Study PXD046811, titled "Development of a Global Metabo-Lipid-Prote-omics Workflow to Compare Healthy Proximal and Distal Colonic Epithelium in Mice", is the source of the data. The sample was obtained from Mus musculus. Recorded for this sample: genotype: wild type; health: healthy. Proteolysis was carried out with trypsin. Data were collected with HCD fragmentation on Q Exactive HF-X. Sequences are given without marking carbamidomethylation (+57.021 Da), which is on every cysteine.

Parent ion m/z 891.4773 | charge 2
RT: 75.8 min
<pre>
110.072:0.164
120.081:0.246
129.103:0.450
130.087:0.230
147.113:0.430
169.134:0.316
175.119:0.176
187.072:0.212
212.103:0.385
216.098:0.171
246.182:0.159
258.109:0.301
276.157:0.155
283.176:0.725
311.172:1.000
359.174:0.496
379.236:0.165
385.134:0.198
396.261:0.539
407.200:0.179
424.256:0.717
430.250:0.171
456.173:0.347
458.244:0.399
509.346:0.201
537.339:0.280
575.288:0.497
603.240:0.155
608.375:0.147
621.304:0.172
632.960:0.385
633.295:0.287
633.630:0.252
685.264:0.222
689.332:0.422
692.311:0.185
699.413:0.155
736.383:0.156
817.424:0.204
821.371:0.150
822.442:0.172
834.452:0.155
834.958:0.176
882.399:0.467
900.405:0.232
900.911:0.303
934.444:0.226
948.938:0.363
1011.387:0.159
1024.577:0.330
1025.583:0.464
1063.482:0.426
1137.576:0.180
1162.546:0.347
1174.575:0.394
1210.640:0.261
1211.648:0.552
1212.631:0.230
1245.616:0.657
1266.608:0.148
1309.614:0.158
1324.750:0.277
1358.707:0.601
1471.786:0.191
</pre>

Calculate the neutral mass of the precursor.
It is 1780.940 Da, since (m/z − 1.00728) × 2 gives that value.

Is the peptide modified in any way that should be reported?
No, nothing to report.

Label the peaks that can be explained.
147.113 → y1
276.157 → y2
407.200 → y3
575.288 → y5
689.332 → y6
817.424 → y7
1174.575 → y10
1245.616 → y11
1358.707 → y12
1471.786 → y13
736.383 → y13++
834.452 → y15++
212.103 → b3
311.172 → b4
424.256 → b5
537.339 → b6
608.375 → b7
129.103 → y1-H2O
130.087 → y1-NH3
283.176 → a4
396.261 → a5
509.346 → a6
834.958 → y15++ isotope

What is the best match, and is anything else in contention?
GGPVILADEIKNPAMEK
Confidence: 0.99
Other possibilities: none in contention
Likely interfering peptide: IMNVIGEPIDERGPIK, 2+, precursor 890.99. Ions: b3 359.174, b4 458.244, y6 699.413, y9 1024.577, y11 1210.640